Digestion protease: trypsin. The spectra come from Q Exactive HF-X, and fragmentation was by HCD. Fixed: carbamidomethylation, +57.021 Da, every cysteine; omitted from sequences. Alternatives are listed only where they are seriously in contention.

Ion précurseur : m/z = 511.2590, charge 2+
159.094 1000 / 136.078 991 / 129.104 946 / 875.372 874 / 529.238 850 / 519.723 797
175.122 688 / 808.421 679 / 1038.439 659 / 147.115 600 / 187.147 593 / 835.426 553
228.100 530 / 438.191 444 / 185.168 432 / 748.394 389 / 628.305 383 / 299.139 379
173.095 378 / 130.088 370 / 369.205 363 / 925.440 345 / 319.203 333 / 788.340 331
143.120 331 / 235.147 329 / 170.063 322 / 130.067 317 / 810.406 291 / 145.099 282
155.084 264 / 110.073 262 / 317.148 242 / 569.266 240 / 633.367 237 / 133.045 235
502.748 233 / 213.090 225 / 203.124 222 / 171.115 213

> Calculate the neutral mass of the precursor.
Computed: 1020.503 Da. Method: (m/z − 1.00728) × 2.

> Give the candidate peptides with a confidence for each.
* WSDGSAVTAK, high, 99%

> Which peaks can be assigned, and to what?
129.10,y1-H2O
130.09,y1-NH3
147.12,y1
159.09,Imm-W
319.20,y3
502.75,p-NH3^2
633.37,y7
748.39,y8
835.43,y9

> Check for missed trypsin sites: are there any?
No missed sites.

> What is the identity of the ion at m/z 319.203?
What appears at m/z 319.203 is y3, namely the last 3 residues (TAK), charge 1+.

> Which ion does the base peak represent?
The peak at m/z 159.094 comes from Imm-W, that is, the immonium ion of tryptophan.